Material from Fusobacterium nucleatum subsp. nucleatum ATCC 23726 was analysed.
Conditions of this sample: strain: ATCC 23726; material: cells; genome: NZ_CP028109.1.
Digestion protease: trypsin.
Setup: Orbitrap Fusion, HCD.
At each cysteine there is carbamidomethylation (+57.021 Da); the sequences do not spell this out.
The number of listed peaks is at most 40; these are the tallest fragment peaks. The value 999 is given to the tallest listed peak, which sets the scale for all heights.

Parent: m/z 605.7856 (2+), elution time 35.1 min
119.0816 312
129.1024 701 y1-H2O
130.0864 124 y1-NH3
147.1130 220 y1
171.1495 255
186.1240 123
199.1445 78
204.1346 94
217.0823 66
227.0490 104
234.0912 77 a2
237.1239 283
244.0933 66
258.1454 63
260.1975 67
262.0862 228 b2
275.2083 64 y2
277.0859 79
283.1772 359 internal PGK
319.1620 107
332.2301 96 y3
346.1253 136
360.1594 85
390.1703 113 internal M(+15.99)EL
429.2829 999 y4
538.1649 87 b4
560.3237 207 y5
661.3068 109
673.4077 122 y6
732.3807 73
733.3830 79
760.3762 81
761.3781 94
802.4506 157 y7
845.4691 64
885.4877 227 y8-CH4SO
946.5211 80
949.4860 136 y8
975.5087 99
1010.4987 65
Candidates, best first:
- TCM(+15.99)ELMPGKK, 0.99
Modified residues: oxidation on M3
Formula: C49H87N13O16S3
Calculated mass: 1209.5556 Da
Error: +0.9 ppm
Intensity explained: 60%
Taxon: Fusobacterium nucleatum
Measured neutral mass: 1209.557 Da